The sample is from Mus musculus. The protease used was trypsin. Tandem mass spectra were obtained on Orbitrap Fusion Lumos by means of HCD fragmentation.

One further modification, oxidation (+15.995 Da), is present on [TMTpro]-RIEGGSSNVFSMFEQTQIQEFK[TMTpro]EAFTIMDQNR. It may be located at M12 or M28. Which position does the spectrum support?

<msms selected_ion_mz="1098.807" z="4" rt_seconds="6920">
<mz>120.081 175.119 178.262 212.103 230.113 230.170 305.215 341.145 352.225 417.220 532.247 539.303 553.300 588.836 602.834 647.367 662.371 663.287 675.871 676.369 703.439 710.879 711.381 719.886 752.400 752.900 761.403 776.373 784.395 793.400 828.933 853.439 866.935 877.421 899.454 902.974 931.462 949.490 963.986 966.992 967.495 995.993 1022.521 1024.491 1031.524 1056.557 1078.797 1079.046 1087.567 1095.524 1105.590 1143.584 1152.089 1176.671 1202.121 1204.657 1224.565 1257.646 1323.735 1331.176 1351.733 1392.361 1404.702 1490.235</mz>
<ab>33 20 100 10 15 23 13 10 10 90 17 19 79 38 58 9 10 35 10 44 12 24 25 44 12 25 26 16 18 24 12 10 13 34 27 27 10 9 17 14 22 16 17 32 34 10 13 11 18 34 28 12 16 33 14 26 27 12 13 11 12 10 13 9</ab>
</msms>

The modification is assigned to M12: [TMTpro]-RIEGGSSNVFSM[Oxidation]FEQTQIQEFK[TMTpro]EAFTIMDQNR. The fragment evidence, y5 at 663.287, y7 at 877.421 and y9 at 1095.524, agrees with M12 but not with M28.

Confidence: near certain, 99%
Peaks accounted for: 120.081 -> Imm-F | 175.119 -> y1 | 212.103 -> internal-QT-18 | 230.113 -> internal-QT | 305.215 -> cleaved tag | 352.225 -> b3^2 | 417.220 -> y3 | 532.247 -> y4 | 553.300 -> b8^2 | 602.834 -> b9^2 | 663.287 -> y5 | 676.369 -> b10^2 | 703.439 -> b3 | 710.879 -> b11-18^2 | 711.381 -> b11-18^2+i | 719.886 -> b11^2 | 776.373 -> y6 | 784.395 -> b12-18^2 | 793.400 -> b12^2 | 828.933 -> y11^2 | 866.935 -> b13^2 | 877.421 -> y7 | 931.462 -> b14^2 | 966.992 -> y13^2 | 967.495 -> y13^2+i | 1022.521 -> y14-17^2 | 1024.491 -> y8 | 1079.046 -> y15-17^2 | 1087.567 -> y15^2 | 1095.524 -> y9 | 1105.590 -> b8 | 1176.671 -> a9 | 1202.121 -> y17^2 | 1204.657 -> b9 | 1224.565 -> y10 | 1257.646 -> y18-17^2 | 1323.735 -> a10 | 1351.733 -> b10